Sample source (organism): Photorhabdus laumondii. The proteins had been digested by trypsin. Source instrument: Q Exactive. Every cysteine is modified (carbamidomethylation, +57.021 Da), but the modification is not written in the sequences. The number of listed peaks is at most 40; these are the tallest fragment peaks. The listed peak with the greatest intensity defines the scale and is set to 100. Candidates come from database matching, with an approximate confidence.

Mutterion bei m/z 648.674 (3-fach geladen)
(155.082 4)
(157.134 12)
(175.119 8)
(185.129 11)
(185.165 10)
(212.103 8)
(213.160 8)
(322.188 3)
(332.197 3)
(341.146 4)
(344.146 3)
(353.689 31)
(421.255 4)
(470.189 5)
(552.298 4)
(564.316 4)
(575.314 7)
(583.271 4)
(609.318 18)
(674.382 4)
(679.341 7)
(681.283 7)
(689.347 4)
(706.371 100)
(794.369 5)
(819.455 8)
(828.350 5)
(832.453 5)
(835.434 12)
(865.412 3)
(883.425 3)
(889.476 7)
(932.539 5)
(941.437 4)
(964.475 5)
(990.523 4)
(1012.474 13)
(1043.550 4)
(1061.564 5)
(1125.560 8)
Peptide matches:
1) AIFPNPNEELLPGMFVR - secure, 99%
Theoretical neutral mass: 1942.9975 Da | Cleavages seen: 10 of 16 | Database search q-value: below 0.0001 | Observed mass: 1943.000 Da
Peak annotations:
(155.082 4) int(PG)
(157.134 12) a2+
(175.119 8) y1+
(185.129 11) b2+
(185.165 10) ?
(212.103 8) int(PN)
(213.160 8) ?
(322.188 3) ?
(332.197 3) b3+
(341.146 4) int(PNE)
(344.146 3) ?
(353.689 31) y6++
(421.255 4) y3+
(470.189 5) int(PNEE)
(552.298 4) y4+
(564.316 4) ?
(575.314 7) ?
(583.271 4) int(PNEEL)
(609.318 18) y5+
(674.382 4) ?
(679.341 7) ?
(681.283 7) int(PNPNEE)
(689.347 4) y6-NH3+
(706.371 100) y6+
(794.369 5) ?
(819.455 8) y7+
(828.350 5) ?
(832.453 5) ?
(835.434 12) ?
(865.412 3) ?
(883.425 3) b8+
(889.476 7) ?
(932.539 5) y8+
(941.437 4) ?
(964.475 5) ?
(990.523 4) ?
(1012.474 13) b9+
(1043.550 4) ?
(1061.564 5) ?
(1125.560 8) b10+